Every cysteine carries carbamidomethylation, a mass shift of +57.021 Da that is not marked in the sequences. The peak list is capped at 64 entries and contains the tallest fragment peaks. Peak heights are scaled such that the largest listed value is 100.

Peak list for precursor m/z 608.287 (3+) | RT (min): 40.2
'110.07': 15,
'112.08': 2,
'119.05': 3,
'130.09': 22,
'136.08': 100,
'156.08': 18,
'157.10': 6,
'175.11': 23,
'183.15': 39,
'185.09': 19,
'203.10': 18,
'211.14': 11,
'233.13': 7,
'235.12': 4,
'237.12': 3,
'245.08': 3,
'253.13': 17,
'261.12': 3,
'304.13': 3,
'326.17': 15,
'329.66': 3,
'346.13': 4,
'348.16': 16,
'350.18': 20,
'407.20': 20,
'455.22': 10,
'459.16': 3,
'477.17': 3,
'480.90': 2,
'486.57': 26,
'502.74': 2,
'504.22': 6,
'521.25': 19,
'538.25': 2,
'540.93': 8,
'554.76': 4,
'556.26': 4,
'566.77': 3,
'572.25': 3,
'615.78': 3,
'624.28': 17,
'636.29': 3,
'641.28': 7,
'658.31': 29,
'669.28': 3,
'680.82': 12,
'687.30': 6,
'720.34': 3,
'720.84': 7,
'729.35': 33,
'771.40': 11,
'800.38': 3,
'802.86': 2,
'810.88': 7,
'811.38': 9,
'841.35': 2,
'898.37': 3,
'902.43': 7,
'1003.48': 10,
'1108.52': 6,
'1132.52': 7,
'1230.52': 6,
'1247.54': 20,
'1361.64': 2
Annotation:
110.07  imm H
136.08  imm Y
156.08  y1
175.11  a2
183.15  int(PI-CO)
185.09  b2-H2O
203.10  b2
211.14  int(PI)
233.13  int(YP-CO)
235.12  y2-H2O
245.08  int(DE)
253.13  y2
261.12  int(YP)
326.17  int(PID)
329.66  y6++
346.13  int(DET)
348.16  b3-H2O
350.18  y3
407.20  y4
455.22  int(PIDE)
486.57  y13+++
504.22  y5-NH3
521.25  y5
540.93  y14+++
556.26  int(PIDET)
566.77  y10++
624.28  y11++
641.28  y6-NH3
658.31  y6
680.82  y12++
687.30  int(PIDETM)
720.34  y13-H2O++
720.84  y13-NH3++
729.35  y13++
771.40  y7
810.88  y14++
811.38  y14++ isotope
902.43  y8
1003.48  y9
1132.52  y10
1230.52  y11-NH3
1247.54  y11
Interpretation: TTYPIDETMIHNGPPH (confidence 0.99)
Modified residues: none
Theoretical neutral mass: 1821.8356 Da
Backbone bonds with an ion: 14 of 15
Protein match: GDP-L-fucose synthase (GFUS, Q13630)
Location: 122-137
Organism: Homo sapiens
Precursor neutral mass: 1821.839 Da
Residues the ladder does not order: none

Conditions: The sample analysed here came from Homo sapiens. For these spectra the fragmentation method was HCD.